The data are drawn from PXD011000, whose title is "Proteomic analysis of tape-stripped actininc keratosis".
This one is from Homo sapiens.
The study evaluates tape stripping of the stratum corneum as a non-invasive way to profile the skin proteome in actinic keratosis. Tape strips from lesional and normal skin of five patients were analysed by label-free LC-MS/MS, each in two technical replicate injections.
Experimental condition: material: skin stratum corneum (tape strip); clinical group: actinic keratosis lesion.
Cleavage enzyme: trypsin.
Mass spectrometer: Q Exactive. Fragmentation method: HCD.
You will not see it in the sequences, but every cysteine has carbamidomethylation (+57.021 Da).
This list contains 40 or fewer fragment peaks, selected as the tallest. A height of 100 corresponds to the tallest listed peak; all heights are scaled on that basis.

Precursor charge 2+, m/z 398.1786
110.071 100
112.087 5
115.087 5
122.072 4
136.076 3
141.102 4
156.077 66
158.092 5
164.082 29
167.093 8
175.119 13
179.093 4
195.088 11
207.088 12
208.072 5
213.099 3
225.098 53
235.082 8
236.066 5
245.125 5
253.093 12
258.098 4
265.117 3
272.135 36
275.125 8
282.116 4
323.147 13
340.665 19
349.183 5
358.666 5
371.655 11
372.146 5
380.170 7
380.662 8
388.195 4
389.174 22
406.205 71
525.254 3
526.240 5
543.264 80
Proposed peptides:
- N[Deamidated]HHGSSR [0.99]
Molecular formula: C30H46N14O12
Precursor error: +0.9 ppm
Share of listed intensity explained: 72%
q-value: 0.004
Taxon: Homo sapiens
Observed mass: 794.343 Da
Order taken from the database: none
What each peak is: 110.071 -> H immonium; 543.264 -> y5+; 406.205 -> y4+; 225.098 -> a2+; 272.135 -> y5++; 389.174 -> parent-H2O++; 340.665 -> y6++; 175.119 -> y1+; 253.093 -> b2+; 195.088 -> int(HG); 275.125 -> int(HH); 235.082 -> b2-H2O+; 167.093 -> int(HG-CO); 372.146 -> b3-H2O+; 236.066 -> b2-NH3+; 158.092 -> y1-NH3+; 349.183 -> y3+; 112.087 -> R-NH3 immonium; 245.125 -> y2-NH3+; 526.240 -> y5-NH3+; 388.195 -> y4-H2O+; 525.254 -> y5-H2O+